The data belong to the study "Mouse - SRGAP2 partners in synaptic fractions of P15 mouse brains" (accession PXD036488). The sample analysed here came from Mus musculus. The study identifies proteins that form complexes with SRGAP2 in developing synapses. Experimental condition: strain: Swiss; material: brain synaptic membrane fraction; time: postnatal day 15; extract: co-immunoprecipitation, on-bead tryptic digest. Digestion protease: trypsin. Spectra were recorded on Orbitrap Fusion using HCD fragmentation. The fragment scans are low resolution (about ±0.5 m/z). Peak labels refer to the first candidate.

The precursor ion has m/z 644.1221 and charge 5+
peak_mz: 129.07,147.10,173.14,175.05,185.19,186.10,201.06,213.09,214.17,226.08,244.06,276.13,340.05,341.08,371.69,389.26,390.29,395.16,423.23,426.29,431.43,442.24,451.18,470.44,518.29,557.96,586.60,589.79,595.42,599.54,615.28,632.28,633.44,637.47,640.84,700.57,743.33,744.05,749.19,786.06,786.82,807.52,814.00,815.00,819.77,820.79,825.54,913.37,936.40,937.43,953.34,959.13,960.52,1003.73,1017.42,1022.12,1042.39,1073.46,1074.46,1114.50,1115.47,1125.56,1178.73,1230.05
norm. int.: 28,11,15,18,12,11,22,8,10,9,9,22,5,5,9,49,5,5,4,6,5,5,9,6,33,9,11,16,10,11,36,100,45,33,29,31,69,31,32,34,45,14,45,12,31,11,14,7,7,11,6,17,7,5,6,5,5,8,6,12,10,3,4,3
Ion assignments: 173.14 [a2], 175.05 [y1], 201.06 [b2], 226.08 [b4^2], 276.13 [y2], 389.26 [y3], 390.29 [y3 13C], 423.23 [a4], 431.43 [y7^2], 451.18 [b4], 518.29 [y4], 615.28 [y5-NH3], 632.28 [y5], 633.44 [y5 13C], 640.84 [precursor-H2O^5], 700.57 [b17^3], 743.33 [b18^3 or y6-NH3], 786.06 [b19^3], 786.82 [b13^2], 819.77 [b20^3], 936.40 [b8], 1114.50 [b18^2], 1178.73 [b19^2]
Ranking:
- AEIHDLQEEHIKERQELEQTQNELTR, probability 0.99
Chemical formula: C134H218N42O50 | Monoisotopic mass: 3215.5807 Da | Explained intensity: 57% | Bonds covered: 13 of 25 | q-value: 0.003 | Protein match: Kinesin-like protein KIF3B (Kif3b, Q61771) | Precursor neutral mass: 3215.574 Da | Stretches of unproven order: A1-E2, I3-H4, D5-E8, E9-E13, R14-L17